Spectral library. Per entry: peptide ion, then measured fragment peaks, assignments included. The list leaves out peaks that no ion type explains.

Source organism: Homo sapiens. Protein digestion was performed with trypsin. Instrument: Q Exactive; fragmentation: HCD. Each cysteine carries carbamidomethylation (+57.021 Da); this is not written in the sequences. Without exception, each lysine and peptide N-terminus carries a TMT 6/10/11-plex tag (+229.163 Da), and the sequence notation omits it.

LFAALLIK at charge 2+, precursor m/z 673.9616
120.081 191 imm F
219.113 43 int FA
230.170 999 whole tag
290.150 61 int FAA
315.259 247 a(1)
343.254 426 b(1)
376.275 494 y(1)
403.235 67 int FAAL
462.328 94 a(2)
489.360 249 y(2)
490.323 288 b(2)
533.363 77 a(3)
561.360 308 b(3)
602.444 259 y(3)
604.403 26 a(4)
632.396 501 b(4)
715.527 163 y(4)
717.485 44 a(5)
745.481 380 b(5)
786.564 151 y(5)
857.604 123 y(6)
858.564 270 b(6)
971.651 52 b(7)
1004.668 185 y(7)
How sure: almost certain, 99%

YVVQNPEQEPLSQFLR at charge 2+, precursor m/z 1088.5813
175.119 181 y(1)
230.170 728 whole tag
355.161 87 int PEQ
363.165 56 int SQF
365.238 300 a(1)
393.233 999 b(1)
435.271 65 y(3)
464.307 254 a(2)
484.204 96 int PEQE
492.302 923 b(2)
563.375 106 a(3)
591.371 533 b(3)
650.363 67 y(5)
691.435 102 a(4)
719.429 485 b(4)
805.477 129 a(5)
833.471 422 b(5)
843.471 79 y(7)-NH3
860.498 538 y(7)
989.545 104 y(8)
1059.571 101 b(7)
1080.070 118 prec-NH3 2+
1117.599 169 y(9)
1316.665 123 b(9)
1343.694 672 y(11)
1440.712 113 y(12)-NH3
1457.739 241 y(12)
1568.767 136 y(13)-NH3
1585.796 222 y(13)
1684.864 273 y(14)
1783.937 159 y(15)
How sure: almost certain, 99%

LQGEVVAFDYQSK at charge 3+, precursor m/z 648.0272
120.081 402 imm F
136.076 335 imm Y
191.118 99 int AF-CO
219.113 60 int AF
230.170 413 whole tag
263.102 90 int FD
315.260 54 a(1)
334.139 96 int AFD
343.254 122 b(1)
376.276 587 y(1)
463.308 718 y(2)
471.312 147 b(2)
528.335 113 b(3)
573.354 50 y(3)-H2O
574.338 153 y(3)-NH3
591.366 326 y(3)
629.382 143 a(4)
657.377 999 b(4)
728.450 144 a(5)
754.430 210 y(4)
756.446 991 b(5)
855.514 452 b(6)
869.458 151 y(5)
926.552 238 b(7)
1016.528 51 y(6)
1188.647 145 b(9)
How sure: almost certain, 99%

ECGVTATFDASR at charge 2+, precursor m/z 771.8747
120.081 159 imm F
158.092 138 y(1)-NH3
173.092 61 int TA
175.119 370 y(1)
230.170 472 whole tag
245.124 86 y(2)-NH3
315.177 79 y(3)-H2O
316.162 60 y(3)-NH3
331.218 219 a(1)
333.188 999 y(3)
359.213 287 b(1)
364.150 77 int TFD
431.188 57 y(4)-NH3
448.215 64 y(4)
491.250 99 a(2)
519.243 119 b(2)
576.264 249 b(3)
647.339 237 a(4)
675.333 318 b(4)
758.370 98 b(5)-H2O
762.867 107 prec-H2O 2+
767.369 62 y(7)
776.380 223 b(5)
847.417 238 b(6)
868.416 118 y(8)
930.459 103 b(7)-H2O
948.466 165 b(7)
1024.503 135 y(10)
1184.535 205 y(11)
1210.564 295 b(9)
How sure: almost certain, 99%

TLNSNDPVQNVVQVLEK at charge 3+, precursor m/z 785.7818
169.134 115 int PV-CO
186.124 68 int NV-CO
197.129 85 int PV
214.119 65 int NV
228.135 133 int LN
230.170 449 whole tag
243.109 127 int QN
325.187 123 int PVQ
327.202 57 int VVQ
331.219 101 b(1)
342.179 82 int VQN
376.276 489 y(1)
439.231 66 int PVQN
444.303 131 b(2)
487.309 70 y(2)-H2O
505.319 437 y(2)
558.345 147 b(3)
618.403 529 y(3)
645.377 100 b(4)
717.472 247 y(4)
759.420 140 b(5)
828.499 99 y(5)-NH3
845.532 228 y(5)
856.435 70 b(6)-H2O
857.421 82 b(6)-NH3
874.448 999 b(6)
944.599 198 y(6)
971.497 59 b(7)
1042.576 68 a(8)
1070.569 296 b(8)
1198.630 82 b(9)
1312.674 58 b(10)
How sure: almost certain, 99%

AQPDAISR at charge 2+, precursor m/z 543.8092
158.092 224 y(1)-NH3
175.119 486 y(1)
213.087 135 int PD
230.170 763 whole tag
245.125 188 y(2)-NH3
262.151 57 y(2)
273.212 121 a(1)
284.124 184 int PDA
301.208 420 b(1)
401.271 66 a(2)
428.263 43 y(4)-H2O
429.267 649 b(2)
446.272 999 y(4)
641.347 722 b(4)
658.354 215 y(6)
684.390 61 a(5)
712.383 299 b(5)
786.411 67 y(7)
825.467 130 b(6)
How sure: almost certain, 99%